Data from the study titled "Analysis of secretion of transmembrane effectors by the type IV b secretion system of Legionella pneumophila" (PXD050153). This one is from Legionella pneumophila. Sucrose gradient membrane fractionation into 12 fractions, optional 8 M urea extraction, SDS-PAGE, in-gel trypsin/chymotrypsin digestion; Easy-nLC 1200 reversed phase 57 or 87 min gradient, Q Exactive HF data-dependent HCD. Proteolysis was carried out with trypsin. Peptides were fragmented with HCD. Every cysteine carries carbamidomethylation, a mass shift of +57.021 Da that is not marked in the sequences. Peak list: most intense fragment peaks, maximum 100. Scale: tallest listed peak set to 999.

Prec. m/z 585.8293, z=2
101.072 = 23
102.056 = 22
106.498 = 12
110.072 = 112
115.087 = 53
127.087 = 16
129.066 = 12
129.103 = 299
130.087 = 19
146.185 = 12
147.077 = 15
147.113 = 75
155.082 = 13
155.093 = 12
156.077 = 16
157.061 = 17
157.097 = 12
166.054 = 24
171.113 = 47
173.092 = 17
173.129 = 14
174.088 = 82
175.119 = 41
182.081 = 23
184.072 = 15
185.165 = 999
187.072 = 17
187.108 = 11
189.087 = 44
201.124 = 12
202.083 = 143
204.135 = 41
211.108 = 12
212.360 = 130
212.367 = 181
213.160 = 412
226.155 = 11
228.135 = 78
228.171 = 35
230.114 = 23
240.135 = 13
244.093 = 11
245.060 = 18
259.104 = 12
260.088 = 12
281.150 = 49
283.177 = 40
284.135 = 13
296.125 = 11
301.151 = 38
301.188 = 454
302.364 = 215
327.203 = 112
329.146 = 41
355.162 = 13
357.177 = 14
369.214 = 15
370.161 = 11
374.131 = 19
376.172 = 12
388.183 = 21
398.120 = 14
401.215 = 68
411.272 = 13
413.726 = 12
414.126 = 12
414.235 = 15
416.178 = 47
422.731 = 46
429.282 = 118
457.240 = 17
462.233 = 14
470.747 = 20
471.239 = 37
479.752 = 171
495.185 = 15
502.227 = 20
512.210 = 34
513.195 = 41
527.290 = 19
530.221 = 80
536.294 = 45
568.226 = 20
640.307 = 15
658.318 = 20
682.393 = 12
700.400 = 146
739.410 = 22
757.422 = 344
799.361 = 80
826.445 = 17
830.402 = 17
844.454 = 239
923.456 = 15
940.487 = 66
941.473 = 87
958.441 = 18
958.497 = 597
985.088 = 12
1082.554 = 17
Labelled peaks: {"internal-PG-CO": 127.087, "y1-H2O": 129.103, "y1-NH3": 130.087, "y1": 147.113, "internal-PG": 155.082, "internal-GV": 157.097, "internal-NS-CO": 174.088, "internal-NS-H2O": 184.072, "a2": 185.165, "y2-NH3": 187.108, "internal-NS": 202.083, "y2": 204.135, "b2": 213.160, "internal-KP": 226.155, "internal-IN": 228.135, "internal-VK": 228.171, "internal-NSG": 259.104, "internal-SGN(deam)": 260.088, "y3-H2O": 283.177, "y3": 301.188, "b3": 327.203, "internal-GN(deam)GV": 329.146, "internal-NSGN(deam)": 374.131, "y4-H2O": 411.272, "y9-H2O(2+)": 413.726, "b4": 414.235, "y9(2+)": 422.731, "y4": 429.282, "y10-H2O(2+)": 470.747, "y10-NH3(2+)": 471.239, "y10(2+)": 479.752, "y11-H2O(2+)": 527.290, "y11(2+)": 536.294, "y7": 700.400, "y8": 757.422, "y9-H2O": 826.445, "y9": 844.454, "y10-H2O": 940.487, "y10-NH3": 941.473, "y10": 958.497}
Potential peptides:
1. VINSGN(deam)GVKPGK: 95%
Molecular formula: C50H87N15O17
Mass error: +3.1 ppm
Bond coverage: 9 of 11
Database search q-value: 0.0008
From protein: Outer membrane protein MIP (mip, Q5ZXE0)
Protein positions: 132-143
Organism: Legionella pneumophila